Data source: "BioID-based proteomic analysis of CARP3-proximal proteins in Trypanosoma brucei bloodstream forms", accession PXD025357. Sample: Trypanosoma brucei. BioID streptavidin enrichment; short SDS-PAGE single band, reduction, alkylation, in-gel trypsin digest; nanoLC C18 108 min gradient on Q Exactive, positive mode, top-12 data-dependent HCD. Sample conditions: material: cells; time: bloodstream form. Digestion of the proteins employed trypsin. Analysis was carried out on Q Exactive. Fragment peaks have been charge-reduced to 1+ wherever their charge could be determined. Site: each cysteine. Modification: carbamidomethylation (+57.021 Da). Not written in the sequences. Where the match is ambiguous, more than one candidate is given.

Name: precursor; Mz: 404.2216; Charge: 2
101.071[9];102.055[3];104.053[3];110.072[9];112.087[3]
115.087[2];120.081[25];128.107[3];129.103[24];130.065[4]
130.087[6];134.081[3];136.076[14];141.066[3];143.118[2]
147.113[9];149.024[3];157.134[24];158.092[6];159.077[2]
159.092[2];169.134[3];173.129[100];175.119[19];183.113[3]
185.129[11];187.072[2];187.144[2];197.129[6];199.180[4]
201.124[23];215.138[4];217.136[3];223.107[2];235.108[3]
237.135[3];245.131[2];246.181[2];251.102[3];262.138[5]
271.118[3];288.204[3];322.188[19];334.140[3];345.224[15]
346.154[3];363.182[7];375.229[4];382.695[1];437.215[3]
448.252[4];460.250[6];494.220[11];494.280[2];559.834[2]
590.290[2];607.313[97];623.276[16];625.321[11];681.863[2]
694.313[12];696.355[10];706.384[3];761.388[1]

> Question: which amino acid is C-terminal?
That is arginine (R).

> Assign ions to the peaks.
{"y1": 175.119, "y3": 345.224, "y4": 460.250, "y5": 607.313, "y6": 706.384, "b2": 201.124, "y1-NH3": 158.092, "y5-NH3": 590.290, "b2-H2O": 183.113, "a2": 173.129, "internal-DA-CO": 159.077, "internal-DA": 187.072, "internal-FDA": 334.140, "Imm-R-NH3": 112.087, "Imm-F": 120.081}

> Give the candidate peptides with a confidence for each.
TVFDAVR (confidence 0.98)

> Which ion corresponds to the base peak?
mz=173.129; ion=a2; description=the first 2 residues (TV), charge 1+, minus CO